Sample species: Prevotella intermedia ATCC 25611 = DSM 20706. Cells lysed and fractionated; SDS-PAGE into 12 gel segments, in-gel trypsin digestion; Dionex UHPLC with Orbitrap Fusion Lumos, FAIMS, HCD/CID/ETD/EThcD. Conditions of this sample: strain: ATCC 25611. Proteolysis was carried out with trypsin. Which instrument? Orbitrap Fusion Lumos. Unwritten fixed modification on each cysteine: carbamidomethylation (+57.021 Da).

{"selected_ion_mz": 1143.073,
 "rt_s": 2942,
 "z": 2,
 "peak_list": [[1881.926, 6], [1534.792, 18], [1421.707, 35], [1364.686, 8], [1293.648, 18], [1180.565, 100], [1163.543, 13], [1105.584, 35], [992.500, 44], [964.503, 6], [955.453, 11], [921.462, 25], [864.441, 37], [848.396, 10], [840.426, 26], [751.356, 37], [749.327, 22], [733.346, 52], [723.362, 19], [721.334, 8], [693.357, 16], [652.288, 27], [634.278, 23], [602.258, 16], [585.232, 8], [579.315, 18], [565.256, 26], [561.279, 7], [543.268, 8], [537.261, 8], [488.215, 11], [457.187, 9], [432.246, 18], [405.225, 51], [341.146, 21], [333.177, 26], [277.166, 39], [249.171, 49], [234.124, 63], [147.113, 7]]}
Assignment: (+26)-IHQCSVIGALPQDFNFVGEK (fairly confident)
Modified residues: an acetaldehyde adduct on the N-terminus | Calculated monoisotopic mass: 2284.1310 Da | Intensity explained: 88% | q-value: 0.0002 | Observed mass: 2284.131 Da | Residues the ladder does not order: I1-H2, P11-Q12, G18-E19
Ion assignments:
- y10, 1180.565
- b6-H2O, 733.346
- b3, 405.225
- a2, 249.171
- b9, 992.500
- b2, 277.166
- b7, 864.441
- b6, 751.356
- y13, 1421.707
- b10, 1105.584
- b5, 652.288
- y7, 840.426
- y3, 333.177
- b4, 565.256
- b8, 921.462
- b5-H2O, 634.278
- internal-PQDFNF, 749.327
- internal-PQD, 341.146
- b13^2, 723.362
- y14, 1534.792
- y4, 432.246
- y11, 1293.648
- y5, 579.315
- y6, 693.357
- internal-PQDFN, 602.258
- y10-NH3, 1163.543
- y8, 955.453
- internal-PQDF, 488.215
- a4, 537.261
- y12, 1364.686
- y1, 147.113
- a9, 964.503